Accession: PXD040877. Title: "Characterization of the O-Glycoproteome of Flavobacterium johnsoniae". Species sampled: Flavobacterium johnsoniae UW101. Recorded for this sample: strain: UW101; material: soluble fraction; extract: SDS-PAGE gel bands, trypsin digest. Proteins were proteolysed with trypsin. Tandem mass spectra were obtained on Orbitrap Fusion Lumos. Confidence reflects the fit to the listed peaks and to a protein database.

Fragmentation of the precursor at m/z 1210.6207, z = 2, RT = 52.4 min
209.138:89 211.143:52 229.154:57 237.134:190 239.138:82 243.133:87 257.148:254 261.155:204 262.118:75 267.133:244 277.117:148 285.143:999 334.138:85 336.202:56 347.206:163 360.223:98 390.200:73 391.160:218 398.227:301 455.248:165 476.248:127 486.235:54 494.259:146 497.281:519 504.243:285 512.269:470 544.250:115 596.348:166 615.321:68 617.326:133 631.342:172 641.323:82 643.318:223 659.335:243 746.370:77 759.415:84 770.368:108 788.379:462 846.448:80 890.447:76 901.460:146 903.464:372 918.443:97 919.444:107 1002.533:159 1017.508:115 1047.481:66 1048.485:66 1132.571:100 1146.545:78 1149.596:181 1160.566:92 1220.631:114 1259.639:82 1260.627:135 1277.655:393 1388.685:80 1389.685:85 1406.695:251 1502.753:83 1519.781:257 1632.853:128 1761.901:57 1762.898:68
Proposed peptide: (+42.01)-IEIGGFEILEGAFVGSYVHVNK (prob. 0.90)
Mods: acetylation on the N-terminus; Chemical formula: C113H170N26O33; Cleavages seen: 19 of 21; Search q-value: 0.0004; From protein: Elongation factor Ts (tsf, A5FJI4); Location: 136-157; Species: Flavobacterium johnsoniae; Neutral mass: 2419.227 Da
Peak assignments: 261.155 -> y2, 360.223 -> y3, 497.281 -> y4, 596.348 -> y5, 759.415 -> y6, 846.448 -> y7, 903.464 -> y8, 1002.533 -> y9, 1149.596 -> y10, 1220.631 -> y11, 1277.655 -> y12, 1406.695 -> y13, 1519.781 -> y14, 1632.853 -> y15, 1761.901 -> y16, 285.143 -> b2, 398.227 -> b3, 455.248 -> b4, 512.269 -> b5, 659.335 -> b6, 788.379 -> b7, 901.460 -> b8, 1132.571 -> y10-17, 1259.639 -> y12-18, 1260.627 -> y12-17, 1388.685 -> y13-18, 1502.753 -> y14-17, 267.133 -> b2-18, 494.259 -> b5-18, 641.323 -> b6-18, 770.368 -> b7-18, 257.148 -> a2, 631.342 -> a6, 209.138 -> internal VH-28, 237.134 -> internal VH, 243.133 -> internal EI, 262.118 -> internal GGF, 277.117 -> internal FE, 334.138 -> internal GFE, 336.202 -> internal VHV, 390.200 -> internal FEI, 391.160 -> internal GGFE, 1389.685 -> y13-18+i, 1762.898 -> y16+i